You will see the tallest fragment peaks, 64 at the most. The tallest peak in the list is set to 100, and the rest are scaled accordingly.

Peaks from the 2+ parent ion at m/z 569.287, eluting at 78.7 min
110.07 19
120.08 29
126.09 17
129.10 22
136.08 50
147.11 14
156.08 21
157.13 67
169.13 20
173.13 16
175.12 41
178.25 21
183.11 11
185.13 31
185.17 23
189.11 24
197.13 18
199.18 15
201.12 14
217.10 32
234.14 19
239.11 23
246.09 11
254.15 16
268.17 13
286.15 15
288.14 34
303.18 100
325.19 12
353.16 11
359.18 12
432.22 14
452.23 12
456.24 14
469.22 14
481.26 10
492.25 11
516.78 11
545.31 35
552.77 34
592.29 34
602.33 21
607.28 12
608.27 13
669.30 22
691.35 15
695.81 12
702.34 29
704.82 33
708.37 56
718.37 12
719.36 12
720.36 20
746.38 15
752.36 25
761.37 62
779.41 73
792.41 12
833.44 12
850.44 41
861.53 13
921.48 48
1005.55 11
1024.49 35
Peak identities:
ion	m/z
y1 +R	175.12
y2 +Q	303.18
y3 +E	432.22
y4 +L	545.31
y5 +Y	708.37
y6 +A	779.41
y7 +A	850.44
y8 +A	921.48
y9 +C	1024.49
b2 +LC	217.10
b3 +A	288.14
b4 +A	359.18
y2-NH3	286.15
a2	189.11
int. CAA	246.09
Imm-Y	136.08
Top hit: LCAAAYLEQR
ID confidence: 0.99
Could also be: none
Chemical formula: C49H80N14O15S
Calculated mass: 1136.5648 Da
Residues the ladder does not order: none

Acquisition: The sample was prepared from Moorella thermoacetica ATCC 39073. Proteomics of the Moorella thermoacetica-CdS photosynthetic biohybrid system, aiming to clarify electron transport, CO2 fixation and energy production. Sample conditions: strain: ATCC 39073. The digestion used trypsin. The instrument was Orbitrap Fusion Lumos, and the fragmentation method was HCD.